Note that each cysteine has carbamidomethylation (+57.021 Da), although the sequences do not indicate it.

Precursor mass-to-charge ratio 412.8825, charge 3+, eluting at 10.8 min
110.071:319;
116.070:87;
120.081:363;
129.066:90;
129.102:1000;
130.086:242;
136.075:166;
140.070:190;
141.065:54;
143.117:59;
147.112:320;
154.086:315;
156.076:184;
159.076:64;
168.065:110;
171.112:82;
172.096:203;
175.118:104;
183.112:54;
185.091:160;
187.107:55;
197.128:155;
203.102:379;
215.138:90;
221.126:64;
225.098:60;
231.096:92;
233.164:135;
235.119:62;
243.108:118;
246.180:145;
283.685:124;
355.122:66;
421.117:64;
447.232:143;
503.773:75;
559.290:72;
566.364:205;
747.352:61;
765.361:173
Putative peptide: TELKECMVVK, probability 0.99
Modified residues: only the fixed ones
Formula: C52H93N13O17S2
Calculated monoisotopic mass: 1235.6254 Da
Cleavages seen: 5 of 9
Protein: Prolactin-inducible protein (PIP, P12273)
Taxon: Homo sapiens
Order not fixed by the main ion series: T1-E2, E5-V8
Assignments:
y1-H2O	129.102
a2	203.102
y1	147.112
y1-NH3	130.086
y6	765.361
y2	246.180
y7++	447.232
b2	231.096
y8++	503.773
y9-H2O++	559.290
int(ECM)	421.117
y6-H2O	747.352

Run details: This one is from Homo sapiens. Development of a multiplex selected reaction monitoring assay for 15 human tissue kallikreins using synthetic heavy-labeled peptides. Performance was tested on several mass spectrometers and on seminal plasma, sweat and cervico-vaginal fluid. The sample: material: sweat. Method used for fragmentation: HCD.